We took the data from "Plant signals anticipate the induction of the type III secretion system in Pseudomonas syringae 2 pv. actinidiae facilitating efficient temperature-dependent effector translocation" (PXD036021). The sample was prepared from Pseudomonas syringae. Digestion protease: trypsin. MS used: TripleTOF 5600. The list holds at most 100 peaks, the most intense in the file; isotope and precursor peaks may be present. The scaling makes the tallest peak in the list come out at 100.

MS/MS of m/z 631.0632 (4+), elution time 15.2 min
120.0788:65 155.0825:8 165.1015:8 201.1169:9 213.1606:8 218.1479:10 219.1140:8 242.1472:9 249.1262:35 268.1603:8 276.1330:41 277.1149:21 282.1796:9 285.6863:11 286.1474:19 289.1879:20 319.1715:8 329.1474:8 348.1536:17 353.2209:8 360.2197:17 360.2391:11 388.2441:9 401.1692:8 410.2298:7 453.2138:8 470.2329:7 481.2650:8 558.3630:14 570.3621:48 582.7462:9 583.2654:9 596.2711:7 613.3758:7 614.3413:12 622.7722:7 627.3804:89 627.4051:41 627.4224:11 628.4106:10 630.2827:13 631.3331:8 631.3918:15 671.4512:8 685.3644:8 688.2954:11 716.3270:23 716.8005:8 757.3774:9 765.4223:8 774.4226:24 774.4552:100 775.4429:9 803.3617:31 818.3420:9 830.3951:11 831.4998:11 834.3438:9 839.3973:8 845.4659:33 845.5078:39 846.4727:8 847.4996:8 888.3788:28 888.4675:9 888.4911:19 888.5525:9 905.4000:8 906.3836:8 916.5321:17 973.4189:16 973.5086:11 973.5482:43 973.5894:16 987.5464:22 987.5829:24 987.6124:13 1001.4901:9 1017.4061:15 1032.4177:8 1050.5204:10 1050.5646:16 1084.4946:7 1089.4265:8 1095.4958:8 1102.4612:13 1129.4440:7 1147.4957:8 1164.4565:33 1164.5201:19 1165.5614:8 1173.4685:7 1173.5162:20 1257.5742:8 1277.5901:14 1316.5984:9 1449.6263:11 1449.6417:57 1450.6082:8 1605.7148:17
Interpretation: FEAEKDNASGDIGDVGAAFGPIAAAK
Assignment confidence: 0.99
Modifications: none; Theoretical neutral mass: 2520.2132 Da; Precursor mass error: +4.1 ppm; Intensity explained: 44%; Backbone bonds with an ion: 14 of 25; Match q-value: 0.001; Protein: ABC transporter substrate-binding protein (BW686_21255, A0A244ELT5); Observed mass: 2520.224 Da
Matched peaks:
m/z 120.0788: imm. F
m/z 218.1479: y2
m/z 249.1262: a2
m/z 276.1330: internal AFG
m/z 277.1149: b2
m/z 282.1796: internal PIA
m/z 285.6863: y6++
m/z 289.1879: y3
m/z 329.1474: internal GDVG
m/z 348.1536: b3
m/z 353.2209: internal PIAA
m/z 360.2197: y4
m/z 401.1692: internal DIGD
m/z 453.2138: b8++
m/z 570.3621: y6
m/z 582.7462: b11++
m/z 627.3804: y7
m/z 716.8005: b14-NH3++
m/z 774.4552: y8
m/z 803.3617: b16++
m/z 888.3788: b8-NH3
m/z 905.4000: b8
m/z 916.5321: y10
m/z 973.5482: y11
m/z 1032.4177: b10-NH3
m/z 1277.5901: b12
m/z 1316.5984: b13-H2O
m/z 1449.6263: b14
m/z 1605.7148: b16